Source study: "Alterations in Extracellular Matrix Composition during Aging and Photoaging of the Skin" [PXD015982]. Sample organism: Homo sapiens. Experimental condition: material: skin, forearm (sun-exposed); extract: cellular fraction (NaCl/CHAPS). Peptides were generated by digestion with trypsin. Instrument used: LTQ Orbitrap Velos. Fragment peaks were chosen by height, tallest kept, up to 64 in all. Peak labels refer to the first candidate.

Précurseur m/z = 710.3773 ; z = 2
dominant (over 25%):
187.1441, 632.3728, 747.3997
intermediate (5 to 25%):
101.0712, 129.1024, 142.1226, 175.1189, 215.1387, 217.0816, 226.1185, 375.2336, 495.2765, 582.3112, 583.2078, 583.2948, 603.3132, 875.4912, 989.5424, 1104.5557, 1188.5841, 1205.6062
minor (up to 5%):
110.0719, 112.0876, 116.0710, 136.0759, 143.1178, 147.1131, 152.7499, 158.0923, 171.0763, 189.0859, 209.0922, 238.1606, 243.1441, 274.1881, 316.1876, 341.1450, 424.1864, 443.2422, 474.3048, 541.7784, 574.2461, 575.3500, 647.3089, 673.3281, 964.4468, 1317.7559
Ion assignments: 187.14 = a2 | 632.37 = y6 | 747.40 = y7 | 175.12 = y1 | 215.14 = b2 | 1205.61 = y11 | 989.54 = y9 | 875.49 = y8 | 1104.56 = y10 | 603.31 = y11^2+ | 375.23 = y3 | 217.08 = internal-TD | 1188.58 = y11-NH3 | 495.28 = y9^2+ | 243.14 = internal-NK | 474.30 = y4 | 575.35 = y5 | 316.19 = b3 | 274.19 = y2 | 112.09 = immonium R-NH3 | 189.09 = internal-TD-CO | 158.09 = y1-NH3
Proposed sequence: TITDNKDGTVTVR (confidence 0.99)
Chemical formula: C58H102N18O23; Bond coverage: 11 of 12; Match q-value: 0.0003; Organism: Homo sapiens; Observed mass: 1418.740 Da; Peptide ends: one end was not made by the enzyme; Residues the ladder does not order: T1-I2